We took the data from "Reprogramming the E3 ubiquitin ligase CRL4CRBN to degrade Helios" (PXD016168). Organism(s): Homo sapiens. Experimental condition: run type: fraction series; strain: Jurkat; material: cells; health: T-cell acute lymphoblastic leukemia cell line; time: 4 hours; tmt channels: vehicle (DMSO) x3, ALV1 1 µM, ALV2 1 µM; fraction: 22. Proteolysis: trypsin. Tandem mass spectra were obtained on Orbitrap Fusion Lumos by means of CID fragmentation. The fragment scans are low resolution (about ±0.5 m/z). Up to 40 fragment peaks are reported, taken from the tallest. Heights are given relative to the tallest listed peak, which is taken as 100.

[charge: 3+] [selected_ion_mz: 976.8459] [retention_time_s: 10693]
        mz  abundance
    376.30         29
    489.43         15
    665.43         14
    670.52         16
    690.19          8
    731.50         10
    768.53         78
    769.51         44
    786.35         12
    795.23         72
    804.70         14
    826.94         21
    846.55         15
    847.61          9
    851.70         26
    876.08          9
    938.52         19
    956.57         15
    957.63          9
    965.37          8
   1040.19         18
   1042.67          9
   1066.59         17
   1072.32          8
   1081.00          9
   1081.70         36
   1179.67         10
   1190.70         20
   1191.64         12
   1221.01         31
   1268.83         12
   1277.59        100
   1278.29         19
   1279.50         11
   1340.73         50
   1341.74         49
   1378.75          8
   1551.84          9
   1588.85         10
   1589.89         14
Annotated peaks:
1277.59,b22^2+
768.53,b6
795.23,y12^2+
1340.73,b11
1341.74,b11 iso1
769.51,b6 iso1
1221.01,b21^2+
376.30,y1
851.70,y13^2+
1190.70,y8
489.43,y2
846.55,y5
1589.89,b14-18
804.70,b14^2+
1191.64,y8 iso1
731.50,y4
1588.85,y12
1081.00,y17^2+
1378.75,y10
1072.32,y17-18^2+
690.19,y10^2+
Hits: {"[+229.1629]-VGAPTIPDSC[+57.0215]LPLGMSQEDNQLK[+229.1629]": 0.90}
Modifications: a TMT 6/10/11-plex tag on the N-terminus, carbamidomethylation on C10 and a TMT 6/10/11-plex tag on K23
Precursor mass error: +0.7 ppm
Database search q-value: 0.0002
Protein: Polyribonucleotide 5'-hydroxyl-kinase Clp1 (CLP1, Q92989)
Protein positions: 329-351
Taxon: Homo sapiens
Precursor neutral mass: 2927.516 Da